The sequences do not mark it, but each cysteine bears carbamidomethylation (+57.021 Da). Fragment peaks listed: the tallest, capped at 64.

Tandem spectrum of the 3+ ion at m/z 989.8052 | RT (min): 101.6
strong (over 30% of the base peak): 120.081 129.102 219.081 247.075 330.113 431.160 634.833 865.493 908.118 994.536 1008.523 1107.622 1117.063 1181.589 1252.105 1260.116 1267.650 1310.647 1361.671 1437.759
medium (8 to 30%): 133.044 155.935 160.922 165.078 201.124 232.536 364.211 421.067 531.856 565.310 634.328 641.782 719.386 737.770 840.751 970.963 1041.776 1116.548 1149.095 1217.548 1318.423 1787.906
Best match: DMTTGTESETKAFMAVCIETAKRYNL 90%
PTMs: only the fixed ones
Formula: C125H203N33O44S3
Theoretical neutral mass: 2966.3824 Da
Mass error: +3.8 ppm
Cleavages seen: 10 of 25
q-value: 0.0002
Observed mass: 2966.394 Da
Matched peaks: 565.310 [y4], 865.493 [y7 +TAK], 994.536 [y8 +E], 1107.622 [y9 +I], 1267.650 [y10 +C], 634.328 [y10²⁺], 1437.759 [y12 +AV], 719.386 [y12²⁺], 1008.523 [y17²⁺], 1260.116 [y22²⁺], 1310.647 [y23²⁺ +T], 247.075 [b2 +DM], 330.113 [b3-H2O], 431.160 [b4-H2O], 219.081 [a2], 120.081 [imm(F)], 133.044 [imm(C(cam))], 634.833 [y10²⁺ isotope]

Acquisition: Enzyme: Asp-N. Fragmentation by HCD; spectra measured on Orbitrap Exploris 480.